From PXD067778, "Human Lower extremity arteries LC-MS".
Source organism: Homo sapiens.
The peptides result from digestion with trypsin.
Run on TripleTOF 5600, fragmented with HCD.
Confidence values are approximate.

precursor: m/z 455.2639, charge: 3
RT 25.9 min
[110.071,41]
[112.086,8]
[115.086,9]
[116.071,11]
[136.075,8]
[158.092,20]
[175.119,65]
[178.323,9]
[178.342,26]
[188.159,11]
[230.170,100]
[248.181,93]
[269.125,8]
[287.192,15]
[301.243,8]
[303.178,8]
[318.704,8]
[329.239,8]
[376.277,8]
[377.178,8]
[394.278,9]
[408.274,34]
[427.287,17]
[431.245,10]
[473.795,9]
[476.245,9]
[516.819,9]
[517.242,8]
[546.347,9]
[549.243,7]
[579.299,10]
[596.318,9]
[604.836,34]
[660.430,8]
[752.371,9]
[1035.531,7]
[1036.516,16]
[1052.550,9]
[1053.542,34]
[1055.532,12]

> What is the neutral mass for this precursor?
Evaluating 3 × (m/z − 1.00728) gives 1362.770 Da.

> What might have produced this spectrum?
[TMT6plex]-VK[TMT6plex]EMNER 90%

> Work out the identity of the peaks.
230.170: whole tag
175.119: y1
408.274: b3++
158.092: y1-NH3
473.795: b4++
112.086: imm. R-NH3
329.239: b1
301.243: a1
549.243: y4
1035.531: y6

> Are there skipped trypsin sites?
1, located after K2.

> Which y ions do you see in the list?
y1, y4 and y6.

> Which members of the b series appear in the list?
b1, b3 and b4.